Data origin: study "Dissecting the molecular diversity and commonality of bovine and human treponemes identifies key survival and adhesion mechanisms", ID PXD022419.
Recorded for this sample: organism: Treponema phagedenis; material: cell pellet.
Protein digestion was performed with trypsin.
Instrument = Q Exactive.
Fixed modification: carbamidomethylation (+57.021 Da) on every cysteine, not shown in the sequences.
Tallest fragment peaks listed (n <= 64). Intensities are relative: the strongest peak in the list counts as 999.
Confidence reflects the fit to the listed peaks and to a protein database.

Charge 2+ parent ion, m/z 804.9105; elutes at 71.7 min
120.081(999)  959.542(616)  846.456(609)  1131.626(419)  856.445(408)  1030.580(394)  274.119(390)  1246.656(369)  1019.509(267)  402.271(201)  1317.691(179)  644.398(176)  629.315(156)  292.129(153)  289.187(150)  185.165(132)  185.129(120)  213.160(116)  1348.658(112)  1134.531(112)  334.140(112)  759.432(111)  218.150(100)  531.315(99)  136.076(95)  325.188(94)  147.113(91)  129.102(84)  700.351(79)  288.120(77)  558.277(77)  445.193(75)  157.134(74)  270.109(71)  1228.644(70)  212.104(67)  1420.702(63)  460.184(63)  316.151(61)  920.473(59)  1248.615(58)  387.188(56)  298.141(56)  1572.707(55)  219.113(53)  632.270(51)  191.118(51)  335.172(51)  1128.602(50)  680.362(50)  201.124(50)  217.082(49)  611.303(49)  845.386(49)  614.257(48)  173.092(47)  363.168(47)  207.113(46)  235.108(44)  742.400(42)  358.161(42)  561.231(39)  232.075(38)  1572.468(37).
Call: GSFADTALSDLELAAK - 99%
PTMs: none | Calculated mass: 1607.8043 Da | Explained intensity: 72% | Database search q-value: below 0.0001 | From protein: UDP-N-acetylmuramoylalanine--D-glutamate ligase (murD, A0AAE6IUK7) | Precursor neutral mass: 1607.806 Da
Peak assignments: imm. F at 120.081; y1-H2O at 129.102; y1 at 147.113; int TA at 173.092; int FA-CO at 191.118; y2-NH3 at 201.124; int SF-CO at 207.113; int DT at 217.082; y2 at 218.150; int FA at 219.113; int SF at 235.108; int ADT-H2O at 270.109; b3-H2O at 274.119; int ADT at 288.120; y3 at 289.187; b3 at 292.129; int LSD-H2O at 298.141; int LSD at 316.151; int FAD at 334.140; a4 at 335.172; int DLE at 358.161; b4 at 363.168; int ALSD at 387.188; y4 at 402.271; int SDLE at 445.193; b5-H2O at 460.184; y5 at 531.315; b6-H2O at 561.231; b7-H2O at 632.270; y6 at 644.398; y7-NH3 at 742.400; y7 at 759.432; y8 at 846.456; y9 at 959.542; y10 at 1030.580; y11 at 1131.626; y12-H2O at 1228.644; y12 at 1246.656; y13 at 1317.691
Looks chimeric with: LAACFLDSLATLDYPGHGYGIR (3+, m/z 804.07): b2 at 185.129; y8 at 856.445; y9 at 1019.509; y10 at 1134.531; y12 at 1348.658